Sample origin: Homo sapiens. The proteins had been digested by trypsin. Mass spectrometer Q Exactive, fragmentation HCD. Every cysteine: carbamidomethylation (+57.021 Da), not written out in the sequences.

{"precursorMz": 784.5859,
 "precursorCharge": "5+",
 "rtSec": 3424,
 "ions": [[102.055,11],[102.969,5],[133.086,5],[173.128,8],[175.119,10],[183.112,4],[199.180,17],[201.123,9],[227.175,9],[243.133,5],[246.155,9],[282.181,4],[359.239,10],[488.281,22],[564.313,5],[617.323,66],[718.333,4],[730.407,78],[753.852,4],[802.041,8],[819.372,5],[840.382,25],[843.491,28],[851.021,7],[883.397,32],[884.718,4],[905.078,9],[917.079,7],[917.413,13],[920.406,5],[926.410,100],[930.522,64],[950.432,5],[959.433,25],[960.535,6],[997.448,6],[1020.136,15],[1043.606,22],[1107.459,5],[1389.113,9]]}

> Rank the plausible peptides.
- LLAEHGGGM[+15.9949]DSLTHAGQRPCDLADEEVLSLLEELAR (high, 99%)

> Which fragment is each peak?
102.06,E immonium
173.13,int(SL-CO)
175.12,y1
183.11,int(SL-H2O)
199.18,a2
201.12,int(SL)
227.18,b2
243.13,int(LE)
246.16,y2
359.24,y3
488.28,y4
564.31,b5
617.32,y5
718.33,b14^2
730.41,y6
753.85,b15^2
802.04,b23^3
840.38,b24^3
843.49,y7
883.40,b25^3
926.41,b26^3
930.52,y8
959.43,b27^3
1043.61,y9
1389.11,b26^2